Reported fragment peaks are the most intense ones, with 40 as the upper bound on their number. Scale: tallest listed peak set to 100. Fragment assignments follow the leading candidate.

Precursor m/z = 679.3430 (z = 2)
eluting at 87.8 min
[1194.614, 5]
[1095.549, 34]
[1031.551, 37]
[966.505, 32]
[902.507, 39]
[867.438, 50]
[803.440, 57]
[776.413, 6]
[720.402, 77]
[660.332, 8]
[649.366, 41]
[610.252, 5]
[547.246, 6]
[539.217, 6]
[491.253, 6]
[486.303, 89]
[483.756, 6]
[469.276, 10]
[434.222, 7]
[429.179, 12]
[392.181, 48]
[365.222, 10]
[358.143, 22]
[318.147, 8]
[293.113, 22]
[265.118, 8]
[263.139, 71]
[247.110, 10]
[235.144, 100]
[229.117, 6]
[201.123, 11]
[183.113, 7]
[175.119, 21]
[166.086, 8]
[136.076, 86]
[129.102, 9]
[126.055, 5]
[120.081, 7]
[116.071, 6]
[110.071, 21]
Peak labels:
- immonium Y, 136.08
- y1, 175.12
- int. EV-CO, 201.12
- int. EV, 229.12
- a2, 235.14
- int. VM(ox), 247.11
- b2, 263.14
- int. YE-CO, 265.12
- int. YE, 293.11
- int. VM(ox)A, 318.15
- b3, 392.18
- y7²⁺, 434.22
- y4-NH3, 469.28
- y8²⁺, 483.76
- y4, 486.30
- b4, 491.25
- int. YEVM(ox), 539.22
- y5, 649.37
- y6, 720.40
- y7-CH4SO, 803.44
- y7, 867.44
- y8-CH4SO, 902.51
- y8, 966.51
- y9-CH4SO, 1031.55
- y9, 1095.55
- y10-CH4SO, 1194.61
Assignment: VYEVM(ox)AYPTIR
Probability: 99%
Chemical formula: C62H96N14O18S; Monoisotopic mass: 1356.6748 Da; Precursor mass error: -2.4 ppm; Explained intensity: 87%; Bond coverage: 7 of 10; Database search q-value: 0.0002; Observed mass: 1356.671 Da

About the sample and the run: Organism: Aedes aegypti aegypti. Experimental condition: material: eggshell from mature ovarian follicles; extract: 6 M guanidine hydrochloride extraction, gel band; time: 4 days after blood meal. Enzyme used for proteolysis: trypsin. Spectra were acquired on Q Exactive Plus.